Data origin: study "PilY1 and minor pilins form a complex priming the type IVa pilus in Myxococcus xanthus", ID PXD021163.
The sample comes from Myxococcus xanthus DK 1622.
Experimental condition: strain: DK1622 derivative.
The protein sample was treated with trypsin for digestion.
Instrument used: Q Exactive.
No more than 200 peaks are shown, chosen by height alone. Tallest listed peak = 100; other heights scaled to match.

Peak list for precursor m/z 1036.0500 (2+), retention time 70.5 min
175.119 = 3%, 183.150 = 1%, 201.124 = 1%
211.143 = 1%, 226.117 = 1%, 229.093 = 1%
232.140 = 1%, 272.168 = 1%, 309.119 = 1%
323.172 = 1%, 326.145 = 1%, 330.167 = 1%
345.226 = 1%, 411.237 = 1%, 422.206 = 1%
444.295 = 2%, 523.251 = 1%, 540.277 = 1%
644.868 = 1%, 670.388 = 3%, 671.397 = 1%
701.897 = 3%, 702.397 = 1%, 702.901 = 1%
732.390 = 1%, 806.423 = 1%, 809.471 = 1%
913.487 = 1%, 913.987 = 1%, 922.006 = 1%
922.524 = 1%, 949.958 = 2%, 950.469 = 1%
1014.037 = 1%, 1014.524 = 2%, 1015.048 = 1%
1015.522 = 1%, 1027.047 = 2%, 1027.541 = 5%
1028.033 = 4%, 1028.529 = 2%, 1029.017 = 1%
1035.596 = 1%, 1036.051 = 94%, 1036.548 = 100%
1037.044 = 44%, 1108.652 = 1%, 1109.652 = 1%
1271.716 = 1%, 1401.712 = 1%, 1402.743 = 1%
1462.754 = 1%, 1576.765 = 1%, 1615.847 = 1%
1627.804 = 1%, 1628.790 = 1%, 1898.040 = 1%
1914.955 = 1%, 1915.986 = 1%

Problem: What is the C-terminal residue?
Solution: Arginine (R)

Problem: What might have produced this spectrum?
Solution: GGNPLTENYSVLRPEVLGR
Probability: 0.99

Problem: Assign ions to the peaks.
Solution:
y1 175.119
y2 232.140
y3 345.226
y4 444.295
y6 670.388
y11²⁺ 644.868
y12²⁺ 701.897
y16²⁺ 922.006
b3 229.093
b4 326.145
b6 540.277
b13 1401.712
b15 1627.804
y7-NH3 809.471
y10-NH3 1108.652
y11-NH3 1271.716
y14-NH3 1615.847
y16-NH3²⁺ 913.487
b4-NH3 309.119
b5-NH3 422.206
b6-NH3 523.251
parent-H2O²⁺ 1027.047
parent-NH3²⁺ 1027.541
parent²⁺ 1036.051
PL-CO internal 183.150
PL internal 211.143
y6 M+1 671.397
y12²⁺ M+1 702.397
y12²⁺ M+2 702.901
y16-NH3²⁺ M+1 913.987
parent²⁺ M+1 1036.548
parent²⁺ M+2 1037.044
y10-NH3 M+1 1109.652

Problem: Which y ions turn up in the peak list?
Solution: y1, y2, y3, y4, y6, y11, y12 and y16.

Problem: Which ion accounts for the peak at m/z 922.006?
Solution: The peak at m/z 922.006 is the ion y16²⁺, which here means the last 16 residues (PLTENYSVLRPEVLGR), charge 2+.

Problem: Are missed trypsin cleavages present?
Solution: No.

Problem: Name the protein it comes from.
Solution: Nicotinamidase (MXAN_7189, Q1CWC1), residues 223 to 241.